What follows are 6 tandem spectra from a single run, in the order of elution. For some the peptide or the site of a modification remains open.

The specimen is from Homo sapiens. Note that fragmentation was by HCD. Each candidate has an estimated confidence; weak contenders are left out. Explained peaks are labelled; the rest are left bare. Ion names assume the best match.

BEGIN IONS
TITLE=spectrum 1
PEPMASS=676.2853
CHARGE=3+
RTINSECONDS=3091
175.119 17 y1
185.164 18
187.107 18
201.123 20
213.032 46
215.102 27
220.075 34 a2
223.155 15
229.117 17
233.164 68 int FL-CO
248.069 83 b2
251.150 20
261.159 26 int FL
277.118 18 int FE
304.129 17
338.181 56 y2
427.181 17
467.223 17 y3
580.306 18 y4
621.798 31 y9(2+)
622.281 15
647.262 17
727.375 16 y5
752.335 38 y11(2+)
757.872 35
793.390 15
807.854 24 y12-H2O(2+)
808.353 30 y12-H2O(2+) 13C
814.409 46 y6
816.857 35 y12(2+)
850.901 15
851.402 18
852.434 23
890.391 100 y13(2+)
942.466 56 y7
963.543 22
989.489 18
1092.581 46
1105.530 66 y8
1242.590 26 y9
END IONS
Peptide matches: {"SC[Carbamidomethyl]FEC[Carbamidomethyl]THYQSFLEYR": "99%"}
PTMs: carbamidomethylation on C2 and carbamidomethylation on C5
Backbone bonds with an ion: 12 of 14

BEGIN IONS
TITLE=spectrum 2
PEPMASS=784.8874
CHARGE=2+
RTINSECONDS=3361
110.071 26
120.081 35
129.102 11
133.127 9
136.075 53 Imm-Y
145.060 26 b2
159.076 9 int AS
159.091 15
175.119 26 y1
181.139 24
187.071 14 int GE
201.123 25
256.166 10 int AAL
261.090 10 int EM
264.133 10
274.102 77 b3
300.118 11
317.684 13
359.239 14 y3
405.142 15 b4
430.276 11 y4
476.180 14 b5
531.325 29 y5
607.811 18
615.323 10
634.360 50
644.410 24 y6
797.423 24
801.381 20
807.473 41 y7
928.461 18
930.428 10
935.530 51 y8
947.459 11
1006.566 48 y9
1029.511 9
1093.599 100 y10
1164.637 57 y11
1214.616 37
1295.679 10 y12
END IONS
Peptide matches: {"SGEMASAQYITAALR": "99%"}
PTMs: none
Backbone bonds with an ion: 12 of 14

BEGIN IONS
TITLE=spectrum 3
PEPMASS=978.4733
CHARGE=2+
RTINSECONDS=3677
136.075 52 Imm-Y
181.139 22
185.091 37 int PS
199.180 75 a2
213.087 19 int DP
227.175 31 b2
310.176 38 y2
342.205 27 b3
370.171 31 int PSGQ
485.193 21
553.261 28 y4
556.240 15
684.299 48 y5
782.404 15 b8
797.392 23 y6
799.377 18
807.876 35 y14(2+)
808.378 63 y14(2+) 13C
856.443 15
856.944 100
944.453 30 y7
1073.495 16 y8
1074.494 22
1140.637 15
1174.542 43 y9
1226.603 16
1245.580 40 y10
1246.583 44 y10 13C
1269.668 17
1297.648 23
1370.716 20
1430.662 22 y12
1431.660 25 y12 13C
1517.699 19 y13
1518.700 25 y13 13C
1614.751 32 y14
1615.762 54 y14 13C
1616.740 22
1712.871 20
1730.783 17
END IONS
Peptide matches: {"IIDPSGQATEFIMNEYK": "99%"}
PTMs: none
Backbone bonds with an ion: 12 of 16

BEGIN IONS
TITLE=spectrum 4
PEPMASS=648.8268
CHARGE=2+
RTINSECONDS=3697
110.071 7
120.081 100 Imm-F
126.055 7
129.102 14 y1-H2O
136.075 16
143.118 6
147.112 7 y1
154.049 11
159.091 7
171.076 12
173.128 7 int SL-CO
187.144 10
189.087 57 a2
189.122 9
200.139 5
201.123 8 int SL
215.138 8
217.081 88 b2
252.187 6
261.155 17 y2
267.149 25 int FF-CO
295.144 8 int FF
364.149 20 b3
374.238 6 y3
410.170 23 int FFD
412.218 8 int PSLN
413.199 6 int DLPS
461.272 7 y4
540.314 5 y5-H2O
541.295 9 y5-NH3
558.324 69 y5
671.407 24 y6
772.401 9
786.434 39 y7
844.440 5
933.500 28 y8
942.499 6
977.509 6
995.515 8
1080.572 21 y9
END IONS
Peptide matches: {"SEFFDLPSLNK": "99%"}
PTMs: none
Backbone bonds with an ion: 9 of 10

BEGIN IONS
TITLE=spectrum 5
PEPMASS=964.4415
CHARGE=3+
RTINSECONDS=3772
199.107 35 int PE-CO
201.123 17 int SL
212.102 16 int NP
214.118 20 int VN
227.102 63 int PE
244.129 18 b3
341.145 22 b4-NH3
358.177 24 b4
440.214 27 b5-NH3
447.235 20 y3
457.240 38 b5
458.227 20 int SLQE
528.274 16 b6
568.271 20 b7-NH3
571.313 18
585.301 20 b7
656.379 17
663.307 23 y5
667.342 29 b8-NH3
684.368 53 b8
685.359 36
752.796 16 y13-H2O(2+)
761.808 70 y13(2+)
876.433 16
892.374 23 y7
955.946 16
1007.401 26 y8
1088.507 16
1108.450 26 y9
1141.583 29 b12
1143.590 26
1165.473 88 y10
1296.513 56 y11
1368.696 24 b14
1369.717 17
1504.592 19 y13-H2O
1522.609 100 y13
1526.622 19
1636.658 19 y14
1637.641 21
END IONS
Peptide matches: {"SGVNVAGVSLQELNPEMGTDNDSENWK isolated at M+1": "70%", "SGVNVAGVSLQELN[Deamidated]PEMGTDNDSENWK": "20%"}
A deamidated peptide is hard to tell from a heavier isotope of the unmodified one.

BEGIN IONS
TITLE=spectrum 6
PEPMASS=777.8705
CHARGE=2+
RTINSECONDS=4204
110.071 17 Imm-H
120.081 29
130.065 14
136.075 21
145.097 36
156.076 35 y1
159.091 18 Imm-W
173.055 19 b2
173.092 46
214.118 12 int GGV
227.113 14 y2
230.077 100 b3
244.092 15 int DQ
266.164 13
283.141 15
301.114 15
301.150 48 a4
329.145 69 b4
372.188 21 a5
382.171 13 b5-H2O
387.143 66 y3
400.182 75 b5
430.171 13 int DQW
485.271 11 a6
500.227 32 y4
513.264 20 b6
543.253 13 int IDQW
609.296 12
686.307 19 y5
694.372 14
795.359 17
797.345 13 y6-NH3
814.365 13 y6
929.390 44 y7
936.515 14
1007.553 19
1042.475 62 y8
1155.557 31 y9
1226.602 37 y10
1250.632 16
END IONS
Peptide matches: {"DGGVAIIDQWIC[Carbamidomethyl]AH": "99%"}
PTMs: carbamidomethylation on C12
Backbone bonds with an ion: 12 of 13